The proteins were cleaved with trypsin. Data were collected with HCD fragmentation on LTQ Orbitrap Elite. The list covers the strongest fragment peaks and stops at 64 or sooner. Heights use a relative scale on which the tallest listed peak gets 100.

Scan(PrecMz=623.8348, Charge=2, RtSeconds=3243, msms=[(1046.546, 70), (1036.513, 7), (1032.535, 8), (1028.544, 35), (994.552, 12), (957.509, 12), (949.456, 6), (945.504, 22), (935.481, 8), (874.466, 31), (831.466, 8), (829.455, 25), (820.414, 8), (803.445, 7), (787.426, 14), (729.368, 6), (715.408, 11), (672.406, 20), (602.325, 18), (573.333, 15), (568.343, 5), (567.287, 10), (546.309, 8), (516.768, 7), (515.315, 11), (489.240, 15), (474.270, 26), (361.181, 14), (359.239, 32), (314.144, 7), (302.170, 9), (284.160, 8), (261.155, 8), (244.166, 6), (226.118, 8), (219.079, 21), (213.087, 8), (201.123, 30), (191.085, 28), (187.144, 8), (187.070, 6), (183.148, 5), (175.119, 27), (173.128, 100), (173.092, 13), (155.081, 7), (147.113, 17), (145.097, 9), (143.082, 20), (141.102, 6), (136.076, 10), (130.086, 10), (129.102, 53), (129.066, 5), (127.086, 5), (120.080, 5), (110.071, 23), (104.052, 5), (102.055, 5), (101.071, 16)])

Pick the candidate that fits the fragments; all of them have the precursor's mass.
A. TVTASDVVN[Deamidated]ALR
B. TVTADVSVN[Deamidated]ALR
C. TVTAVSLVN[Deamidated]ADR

Chosen: A (TVTASDVVN[Deamidated]ALR).

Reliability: very high, 99%
Assigned peaks: 173.128 -> a2, 1046.546 -> y10, 1028.544 -> y10-H2O, 359.239 -> y3, 874.466 -> y8, 201.123 -> b2, 175.119 -> y1, 474.270 -> y4, 945.504 -> y9, 672.406 -> y6, 573.333 -> y5, 787.426 -> y7, 173.092 -> int(TA), 302.170 -> b3, 145.097 -> int(TA-CO), 284.160 -> b3-H2O, 155.081 -> int(TA-H2O), 187.070 -> int(N[Deamidated]A)